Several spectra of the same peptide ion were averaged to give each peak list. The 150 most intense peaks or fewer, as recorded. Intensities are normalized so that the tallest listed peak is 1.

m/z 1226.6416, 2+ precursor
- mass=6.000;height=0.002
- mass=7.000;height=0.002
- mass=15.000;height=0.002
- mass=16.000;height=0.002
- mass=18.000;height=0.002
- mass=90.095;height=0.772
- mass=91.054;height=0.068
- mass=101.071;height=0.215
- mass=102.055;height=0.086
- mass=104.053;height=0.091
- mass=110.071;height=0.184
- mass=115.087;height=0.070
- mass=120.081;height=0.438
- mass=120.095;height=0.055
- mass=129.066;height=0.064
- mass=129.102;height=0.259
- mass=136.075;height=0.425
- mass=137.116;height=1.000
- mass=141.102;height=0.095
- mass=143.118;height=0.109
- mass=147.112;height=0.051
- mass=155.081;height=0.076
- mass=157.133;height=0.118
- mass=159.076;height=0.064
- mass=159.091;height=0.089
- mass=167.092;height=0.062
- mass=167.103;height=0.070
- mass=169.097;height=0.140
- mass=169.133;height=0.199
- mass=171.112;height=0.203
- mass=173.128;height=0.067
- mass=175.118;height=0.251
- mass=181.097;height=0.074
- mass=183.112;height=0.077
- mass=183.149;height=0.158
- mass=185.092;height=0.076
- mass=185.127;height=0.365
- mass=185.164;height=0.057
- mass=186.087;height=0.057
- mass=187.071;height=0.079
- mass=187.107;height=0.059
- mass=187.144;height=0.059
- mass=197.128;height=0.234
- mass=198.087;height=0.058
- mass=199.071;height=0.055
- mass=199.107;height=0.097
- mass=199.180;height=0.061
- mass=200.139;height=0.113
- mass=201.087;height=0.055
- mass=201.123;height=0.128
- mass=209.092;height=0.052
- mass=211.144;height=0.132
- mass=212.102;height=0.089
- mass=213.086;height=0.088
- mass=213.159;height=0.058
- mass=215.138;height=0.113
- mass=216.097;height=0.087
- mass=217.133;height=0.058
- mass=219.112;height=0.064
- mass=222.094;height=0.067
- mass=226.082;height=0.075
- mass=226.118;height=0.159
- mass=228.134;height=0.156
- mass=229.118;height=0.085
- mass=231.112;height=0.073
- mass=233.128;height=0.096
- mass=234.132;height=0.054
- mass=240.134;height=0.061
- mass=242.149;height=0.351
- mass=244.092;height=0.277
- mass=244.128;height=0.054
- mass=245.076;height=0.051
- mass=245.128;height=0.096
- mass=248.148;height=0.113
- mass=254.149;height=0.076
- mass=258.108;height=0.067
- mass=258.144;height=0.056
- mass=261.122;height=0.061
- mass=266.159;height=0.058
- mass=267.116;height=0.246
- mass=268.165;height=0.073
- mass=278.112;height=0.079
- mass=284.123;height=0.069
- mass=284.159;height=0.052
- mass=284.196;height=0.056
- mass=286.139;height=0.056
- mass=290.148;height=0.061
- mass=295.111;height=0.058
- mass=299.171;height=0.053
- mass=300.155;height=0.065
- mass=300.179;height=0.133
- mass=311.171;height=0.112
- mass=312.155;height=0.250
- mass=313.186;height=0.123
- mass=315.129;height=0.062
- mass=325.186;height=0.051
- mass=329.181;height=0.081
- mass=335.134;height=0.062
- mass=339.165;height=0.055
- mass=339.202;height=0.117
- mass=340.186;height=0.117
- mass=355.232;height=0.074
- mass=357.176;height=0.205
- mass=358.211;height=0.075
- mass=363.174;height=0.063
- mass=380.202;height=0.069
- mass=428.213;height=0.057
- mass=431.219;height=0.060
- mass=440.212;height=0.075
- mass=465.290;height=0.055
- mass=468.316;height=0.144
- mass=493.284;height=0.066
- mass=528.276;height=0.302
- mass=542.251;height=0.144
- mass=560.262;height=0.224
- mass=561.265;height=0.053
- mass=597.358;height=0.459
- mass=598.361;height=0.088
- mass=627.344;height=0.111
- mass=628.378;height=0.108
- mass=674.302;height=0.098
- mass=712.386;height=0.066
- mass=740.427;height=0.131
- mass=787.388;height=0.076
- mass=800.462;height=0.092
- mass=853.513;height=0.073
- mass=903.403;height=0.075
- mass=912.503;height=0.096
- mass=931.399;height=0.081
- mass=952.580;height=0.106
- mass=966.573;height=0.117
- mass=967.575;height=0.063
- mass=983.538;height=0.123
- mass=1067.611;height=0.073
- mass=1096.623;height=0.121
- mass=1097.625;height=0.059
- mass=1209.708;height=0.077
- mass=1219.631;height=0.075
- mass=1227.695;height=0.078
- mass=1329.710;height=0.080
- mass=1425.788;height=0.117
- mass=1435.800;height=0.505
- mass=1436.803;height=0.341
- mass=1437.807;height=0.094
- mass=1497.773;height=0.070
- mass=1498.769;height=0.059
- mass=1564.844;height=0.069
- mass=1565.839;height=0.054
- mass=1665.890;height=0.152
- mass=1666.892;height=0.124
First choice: MYK(+8)ENITEPEILASLDELIGR(+10)
Confidence in the match: 99%
Elemental formula: C95[13C]12H176N20[15N]6O36S
Calculated monoisotopic mass: 2451.2686 Da
From protein: Sulfite reductase [NADPH] hemoprotein beta-component (cysI, P17846)
Protein positions: 517-537
Organism: Escherichia coli
Residues the ladder does not order: M1-Y2, P9-E10, S14-L15
Peak identities: 102.055 [E immonium]; 104.053 [M immonium]; 136.075 [Y immonium]; 185.127 [y1]; 242.149 [y2]; 267.116 [a2]; 284.196 [int. LIG]; 295.111 [b2]; 311.171 [int. NIT-H2O]; 329.181 [int. NIT]; 339.165 [int. ENI-H2O]; 340.186 [int. PEI]; 355.232 [y3]; 357.176 [int. ENI]; 380.202 [int. K(+8)EN]; 431.219 [b3]; 468.316 [y4]; 493.284 [int. K(+8)ENI]; 542.251 [b4-H2O]; 560.262 [b4]; 561.265 [b4 isotope]; 597.358 [y5]; 598.361 [y5 isotope]; 674.302 [b5]; 712.386 [y6]; 787.388 [b6]; 912.503 [y8]; 983.538 [y9]; 1096.623 [y10]; 1097.625 [y10 isotope]; 1209.708 [y11]; 1435.800 [y13]; 1436.803 [y13 isotope]; 1437.807 [y13 2nd isotope]; 1564.844 [y14]; 1565.839 [y14 isotope]; 1665.890 [y15]; 1666.892 [y15 isotope]

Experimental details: Sampled organism(s): Escherichia coli. The spectra were recorded with HCD fragmentation.